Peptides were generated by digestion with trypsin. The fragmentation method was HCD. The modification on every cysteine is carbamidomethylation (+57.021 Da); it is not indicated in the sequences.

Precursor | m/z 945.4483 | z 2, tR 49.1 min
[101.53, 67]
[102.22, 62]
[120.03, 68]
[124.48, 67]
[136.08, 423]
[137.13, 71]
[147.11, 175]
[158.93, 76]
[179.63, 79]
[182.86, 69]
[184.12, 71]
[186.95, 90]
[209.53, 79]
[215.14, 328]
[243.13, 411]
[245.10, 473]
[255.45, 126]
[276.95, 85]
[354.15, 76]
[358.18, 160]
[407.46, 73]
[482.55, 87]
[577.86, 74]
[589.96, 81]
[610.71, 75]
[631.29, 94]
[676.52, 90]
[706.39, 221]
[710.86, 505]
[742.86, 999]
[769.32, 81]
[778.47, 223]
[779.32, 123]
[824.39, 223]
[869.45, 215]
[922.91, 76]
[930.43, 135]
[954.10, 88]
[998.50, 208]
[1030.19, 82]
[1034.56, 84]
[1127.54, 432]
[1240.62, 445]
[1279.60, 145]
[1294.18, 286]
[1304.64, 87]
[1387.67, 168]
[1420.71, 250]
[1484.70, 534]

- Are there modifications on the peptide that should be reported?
  Yes, it is modified: oxidation on M5.

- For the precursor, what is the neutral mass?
  With 1.00728 as the proton mass, (m/z − 1.00728) × 2 = 1888.882 Da.

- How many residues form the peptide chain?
  It contains 15 residues.

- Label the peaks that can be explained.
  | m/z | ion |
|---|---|
| 147.11 | y1 |
| 706.39 | y6 |
| 869.45 | y7 |
| 998.50 | y8 |
| 1127.54 | y9 |
| 1240.62 | y10 |
| 1387.67 | y11 |
| 1484.70 | y12 |
| 742.86 | y12 2+ |
| 824.39 | y13 2+ |
| 243.13 | b2 |
| 1420.71 | y12-CH4SO |
| 710.86 | y12-CH4SO 2+ |
| 215.14 | a2 |
| 245.10 | int(PM[Oxidation]) |
| 358.18 | int(PM[Oxidation]I) |
| 136.08 | immonium Y |

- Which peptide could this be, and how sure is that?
  ELYPM[Oxidation]IEEYFQGQVK [99%]

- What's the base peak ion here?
  m/z 742.86 is y12 2+: the last 12 residues (PMIEEYFQGQVK), charge 2+.

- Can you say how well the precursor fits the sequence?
  Error -5.1 ppm vs. calculated m/z 945.4531.

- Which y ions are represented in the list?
  y1, y6, y7, y8, y9, y10, y11, y12 and y13.

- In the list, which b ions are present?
  b2.